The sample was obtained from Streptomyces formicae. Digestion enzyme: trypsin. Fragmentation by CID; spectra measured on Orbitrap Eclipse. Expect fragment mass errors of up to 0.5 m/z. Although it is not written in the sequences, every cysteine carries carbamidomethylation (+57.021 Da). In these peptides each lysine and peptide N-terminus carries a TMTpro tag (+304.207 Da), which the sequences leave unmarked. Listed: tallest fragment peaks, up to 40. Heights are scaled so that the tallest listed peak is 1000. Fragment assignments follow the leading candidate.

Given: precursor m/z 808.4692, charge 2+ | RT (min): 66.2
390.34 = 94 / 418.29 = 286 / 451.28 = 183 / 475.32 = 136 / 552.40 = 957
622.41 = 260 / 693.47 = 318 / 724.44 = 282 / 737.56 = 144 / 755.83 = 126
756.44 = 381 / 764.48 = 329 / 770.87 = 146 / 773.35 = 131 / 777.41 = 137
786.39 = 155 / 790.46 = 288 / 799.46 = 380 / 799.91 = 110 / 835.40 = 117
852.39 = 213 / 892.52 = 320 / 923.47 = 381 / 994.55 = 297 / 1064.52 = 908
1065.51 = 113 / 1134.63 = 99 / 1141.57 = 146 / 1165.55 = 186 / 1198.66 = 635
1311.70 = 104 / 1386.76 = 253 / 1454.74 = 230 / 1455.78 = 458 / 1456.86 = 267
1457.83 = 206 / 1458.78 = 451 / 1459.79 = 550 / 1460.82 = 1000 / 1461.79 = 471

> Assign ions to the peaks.
451.28 y1 +K | 552.40 y2 +T | 724.44 y4 +GD | 852.39 y5 +Q | 923.47 y6 +A | 994.55 y7 +A | 1141.57 y8 +F | 1198.66 y9 +G | 418.29 b1 +L | 475.32 b2 +G | 622.41 b3 +F | 693.47 b4 +A | 764.48 b5 +A | 892.52 b6 +Q | 1064.52 b8 +GD | 1165.55 b9 +T | 835.40 y5-NH3 | 390.34 a1 | 799.46 p-H2O++ | 1065.51 b8 iso1

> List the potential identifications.
1. LGFAAQGDTK [99%]

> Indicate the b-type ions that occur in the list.
b1, b2, b3, b4, b5, b6, b8 and b9.